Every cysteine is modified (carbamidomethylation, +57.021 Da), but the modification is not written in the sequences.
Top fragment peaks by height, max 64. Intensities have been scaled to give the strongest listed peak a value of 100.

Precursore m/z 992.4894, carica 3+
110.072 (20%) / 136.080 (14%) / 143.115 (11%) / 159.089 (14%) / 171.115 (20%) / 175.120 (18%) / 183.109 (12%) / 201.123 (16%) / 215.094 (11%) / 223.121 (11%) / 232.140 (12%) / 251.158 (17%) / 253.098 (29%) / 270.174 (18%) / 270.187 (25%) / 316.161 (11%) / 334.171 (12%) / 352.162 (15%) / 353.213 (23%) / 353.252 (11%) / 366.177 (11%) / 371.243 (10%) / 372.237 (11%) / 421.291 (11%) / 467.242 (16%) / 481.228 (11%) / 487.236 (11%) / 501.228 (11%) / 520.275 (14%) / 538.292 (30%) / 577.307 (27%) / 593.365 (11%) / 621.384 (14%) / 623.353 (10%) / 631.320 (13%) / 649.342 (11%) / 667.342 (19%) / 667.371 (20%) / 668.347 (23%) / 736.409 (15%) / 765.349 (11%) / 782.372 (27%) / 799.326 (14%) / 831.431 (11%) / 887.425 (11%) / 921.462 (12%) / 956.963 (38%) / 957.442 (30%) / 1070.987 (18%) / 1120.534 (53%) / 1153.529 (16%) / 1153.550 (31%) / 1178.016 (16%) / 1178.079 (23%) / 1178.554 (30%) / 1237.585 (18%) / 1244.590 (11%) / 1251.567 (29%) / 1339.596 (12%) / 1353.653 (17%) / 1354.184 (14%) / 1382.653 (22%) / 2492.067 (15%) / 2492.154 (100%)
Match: GLVTLHDVLDAQWQMDNTRDESYLR
Confidence: 0.90
Could also be: none
PTMs: none | Chemical formula: C128H199N37O43S | Theoretical neutral mass: 2974.4243 Da | Error: +7.4 ppm | Bond coverage: 12 of 24 | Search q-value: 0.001 | Stretches of unproven order: G1-L2, T4-L5, L9-D16, T18-R19, S22-L24
Fragment annotation:
2492.154: y20
1120.534: y18 2+
1153.550: y9
538.292: y4
1251.567: y10-NH3
782.372: y6
270.187: b3
353.213: b4-H2O
171.115: b2
110.072: imm H
667.342: y5
175.120: y1
1237.585: y20-H2O 2+
1070.987: y17 2+
1353.653: y22 2+
201.123: internal VT
1178.016: y19 2+
352.162: internal HDV
736.409: b7
520.275: y8 2+
159.089: imm W
621.384: b6
334.171: y5 2+
921.462: y7-NH3
366.177: internal LHD
649.342: y5-H2O
765.349: y6-NH3

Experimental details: The sample was digested using trypsin.